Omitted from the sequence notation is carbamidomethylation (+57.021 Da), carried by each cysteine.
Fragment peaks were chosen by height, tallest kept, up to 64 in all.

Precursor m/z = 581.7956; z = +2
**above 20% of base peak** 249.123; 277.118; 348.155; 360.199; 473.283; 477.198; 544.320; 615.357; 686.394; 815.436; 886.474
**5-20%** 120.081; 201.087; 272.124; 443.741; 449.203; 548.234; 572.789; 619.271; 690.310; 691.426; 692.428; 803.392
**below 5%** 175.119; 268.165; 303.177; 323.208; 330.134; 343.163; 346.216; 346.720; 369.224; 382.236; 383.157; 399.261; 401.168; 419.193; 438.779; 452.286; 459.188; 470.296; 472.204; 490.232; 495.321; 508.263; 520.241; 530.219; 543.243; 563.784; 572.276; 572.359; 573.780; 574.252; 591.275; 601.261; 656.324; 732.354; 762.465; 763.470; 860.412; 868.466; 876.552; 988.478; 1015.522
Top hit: FEAEAAALGQR, near certain, 99%
Modified residues: none | Formula: C50H79N15O17 | Calculated mass: 1161.5778 Da | Backbone bonds with an ion: 10 of 10 | Neutral mass: 1161.577 Da
Identified fragments: 120.081 F immonium, 175.119 y(1), 201.087 internal EA, 249.123 a(2), 272.124 internal AEA, 277.118 b(2), 303.177 y(2), 343.163 internal AEAA, 348.155 b(3), 360.199 y(3), 401.168 internal EAEA, 443.741 y(9)++, 449.203 a(4), 459.188 b(4)-H2O, 473.283 y(4), 477.198 b(4), 508.263 y(10)++, 520.241 a(5), 530.219 b(5)-H2O, 544.320 y(5), 548.234 b(5), 572.789 precursor-H2O++, 591.275 a(6), 601.261 b(6)-H2O, 615.357 y(6), 619.271 b(6), 686.394 y(7), 690.310 b(7), 803.392 b(8), 815.436 y(8), 860.412 b(9), 868.466 y(9)-H2O, 886.474 y(9), 988.478 b(10), 1015.522 y(10)

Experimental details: Sample conditions: run type: standard. Fragmentation: HCD. No biological sample was used; the peptides were synthesised.